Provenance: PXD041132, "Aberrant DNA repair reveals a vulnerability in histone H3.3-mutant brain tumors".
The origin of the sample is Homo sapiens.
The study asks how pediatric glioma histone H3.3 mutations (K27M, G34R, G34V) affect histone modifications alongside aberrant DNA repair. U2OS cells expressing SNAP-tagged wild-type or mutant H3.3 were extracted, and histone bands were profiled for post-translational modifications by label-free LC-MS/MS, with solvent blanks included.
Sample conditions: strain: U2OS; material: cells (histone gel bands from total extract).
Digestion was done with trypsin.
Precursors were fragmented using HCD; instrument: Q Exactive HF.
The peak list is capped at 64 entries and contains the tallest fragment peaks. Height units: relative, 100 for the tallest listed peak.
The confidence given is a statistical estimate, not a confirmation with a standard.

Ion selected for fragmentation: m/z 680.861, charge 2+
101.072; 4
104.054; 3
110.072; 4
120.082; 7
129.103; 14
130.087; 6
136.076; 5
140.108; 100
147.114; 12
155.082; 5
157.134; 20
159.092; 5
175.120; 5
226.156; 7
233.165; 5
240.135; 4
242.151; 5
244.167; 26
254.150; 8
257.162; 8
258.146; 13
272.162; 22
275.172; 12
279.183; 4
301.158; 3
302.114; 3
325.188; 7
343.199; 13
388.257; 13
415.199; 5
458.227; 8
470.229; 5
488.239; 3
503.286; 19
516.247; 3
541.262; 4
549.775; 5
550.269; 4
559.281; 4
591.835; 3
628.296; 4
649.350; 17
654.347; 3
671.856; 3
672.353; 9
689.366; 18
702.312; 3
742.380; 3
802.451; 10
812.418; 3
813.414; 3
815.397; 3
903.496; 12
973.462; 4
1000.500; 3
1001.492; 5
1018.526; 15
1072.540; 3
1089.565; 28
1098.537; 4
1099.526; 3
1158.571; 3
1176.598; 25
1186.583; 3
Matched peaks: 147.114: y1 +K, 275.172: y2 +Q, 388.257: y3 +I, 503.286: y4 +D, 689.366: y5 +W, 802.451: y6 +L, 903.496: y7 +T, 1018.526: y8 +D, 1089.565: y9 +A, 1176.598: y10 +S, 272.162: b2 +K[Propionyl]S, 343.199: b3 +A, 458.227: b4 +D, 559.281: b5 +T, 973.462: b8 +LWD, 129.103: y1-H2O, 130.087: y1-NH3, 257.162: y2-H2O, 258.146: y2-NH3, 1001.492: y8-NH3, 1072.540: y9-NH3, 254.150: b2-H2O, 325.188: b3-H2O, 541.262: b5-H2O, 654.347: b6-H2O, 157.134: a1, 244.167: a2, 671.856: parent-H2O 2+, 242.151: internal-IQ, 302.114: internal-WD, 415.199: internal-LWD, 516.247: internal-DTLW, 101.072: immonium Q, 159.092: immonium W
Peptide call: K[Propionyl]SADTLWDIQK
ID confidence: 85%
Molecular formula: C61H97N15O20; Explained intensity: 61%; Cleavages seen: 10 of 10; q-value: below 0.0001; From protein: L-lactate dehydrogenase B chain (LDHB, P07195); Taxon: Homo sapiens; Measured neutral mass: 1359.707 Da; Stretches of unproven order: none